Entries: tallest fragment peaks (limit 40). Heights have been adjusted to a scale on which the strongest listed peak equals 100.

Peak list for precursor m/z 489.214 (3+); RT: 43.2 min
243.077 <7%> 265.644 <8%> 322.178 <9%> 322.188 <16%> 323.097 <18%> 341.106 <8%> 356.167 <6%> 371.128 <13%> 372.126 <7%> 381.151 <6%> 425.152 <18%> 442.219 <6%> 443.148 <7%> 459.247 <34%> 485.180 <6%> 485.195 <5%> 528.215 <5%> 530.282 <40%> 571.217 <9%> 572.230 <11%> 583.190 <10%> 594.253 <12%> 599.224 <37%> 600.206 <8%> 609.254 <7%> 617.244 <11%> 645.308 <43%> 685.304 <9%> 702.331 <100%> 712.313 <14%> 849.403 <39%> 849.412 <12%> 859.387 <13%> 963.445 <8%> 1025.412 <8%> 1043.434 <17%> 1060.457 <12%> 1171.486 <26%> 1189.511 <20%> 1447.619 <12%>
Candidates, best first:
1. QMENNFGDAHFR - 0.99
Elemental formula: C62H88N20O20S
Monoisotopic mass: 1464.6204 Da
Cleavages seen: 7 of 11
Protein match: Porin (SAMN05444388_101124, A0A1M5FVJ1)
Organism: Flavobacterium johnsoniae
Termini: one end was not made by the enzyme
Order taken from the database: Q1-N4, F11-R12
Peak labels: b2-NH3 = 243.077; y4²⁺ = 265.644; y2 = 322.188; b3-NH3 = 372.126; int GDAH = 381.151; y3-NH3 = 442.219; y3 = 459.247; b4-H2O = 485.180; y4 = 530.282; b5-H2O = 599.224; b5-NH3 = 600.206; b5 = 617.244; y5 = 645.308; y6-NH3 = 685.304; y6 = 702.331; y7 = 849.403; y8 = 963.445; y9-NH3 = 1060.457; y10-NH3 = 1189.511

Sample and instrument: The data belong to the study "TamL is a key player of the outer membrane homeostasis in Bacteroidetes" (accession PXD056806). Sample organism: Flavobacterium johnsoniae. Sample details: medium: CYE medium. The enzyme used for digestion was trypsin. Spectrometer: timsTOF Pro.